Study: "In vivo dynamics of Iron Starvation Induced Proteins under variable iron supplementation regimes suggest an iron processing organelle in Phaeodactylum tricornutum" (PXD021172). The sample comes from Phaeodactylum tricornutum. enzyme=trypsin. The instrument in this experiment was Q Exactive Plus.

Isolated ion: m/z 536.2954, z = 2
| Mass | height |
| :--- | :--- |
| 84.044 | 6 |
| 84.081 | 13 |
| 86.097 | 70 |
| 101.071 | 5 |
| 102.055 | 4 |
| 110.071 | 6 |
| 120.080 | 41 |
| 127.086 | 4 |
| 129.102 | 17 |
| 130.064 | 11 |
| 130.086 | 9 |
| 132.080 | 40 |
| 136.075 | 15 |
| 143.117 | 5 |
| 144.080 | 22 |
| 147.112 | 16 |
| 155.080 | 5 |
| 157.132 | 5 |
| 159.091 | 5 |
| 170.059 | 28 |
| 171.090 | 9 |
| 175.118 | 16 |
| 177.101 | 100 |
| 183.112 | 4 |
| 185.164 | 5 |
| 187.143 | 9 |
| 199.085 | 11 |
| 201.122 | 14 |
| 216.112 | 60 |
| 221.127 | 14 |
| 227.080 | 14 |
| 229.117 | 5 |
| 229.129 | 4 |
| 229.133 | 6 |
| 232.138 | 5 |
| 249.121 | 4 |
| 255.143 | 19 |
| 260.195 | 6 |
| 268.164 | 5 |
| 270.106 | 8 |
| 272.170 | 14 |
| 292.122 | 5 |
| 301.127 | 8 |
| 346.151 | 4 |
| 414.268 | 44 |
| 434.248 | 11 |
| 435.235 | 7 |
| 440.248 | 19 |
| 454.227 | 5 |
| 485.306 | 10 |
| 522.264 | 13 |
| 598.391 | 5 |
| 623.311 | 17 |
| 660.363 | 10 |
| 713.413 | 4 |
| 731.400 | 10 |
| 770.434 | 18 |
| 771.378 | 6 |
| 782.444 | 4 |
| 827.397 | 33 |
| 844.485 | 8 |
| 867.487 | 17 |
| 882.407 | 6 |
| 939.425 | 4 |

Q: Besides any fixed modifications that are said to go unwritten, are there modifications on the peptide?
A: Yes, this peptide carries carbamidomethylation on the N-terminus.

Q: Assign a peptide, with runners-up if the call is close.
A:
- [+57.0215]-FPGDIAPGLK: 0.85
- something else: 0.15

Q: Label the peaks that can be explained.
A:
- 177.101: a(1)
- 86.097: imm(L/I)
- 414.268: y(4)
- 120.080: imm(F)
- 770.434: y(8)
- 867.487: y(9)
- 129.102: y(1)-H2O
- 147.112: y(1)
- 84.081: imm(K-NH3)
- 434.248: y(9)^2+
- 485.306: y(5)
- 130.086: y(1)-NH3
- 270.106: int PGD
- 260.195: y(2)
- 598.391: y(6)
- 454.227: int PGDIA
- 268.164: int PGL
- 713.413: y(7)

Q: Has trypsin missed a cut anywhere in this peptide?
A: No.

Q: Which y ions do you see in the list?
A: y1, y2, y4, y5, y6, y7, y8 and y9.

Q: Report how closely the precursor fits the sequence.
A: By calculation the m/z is 536.2953, which means an error of +0.2 ppm.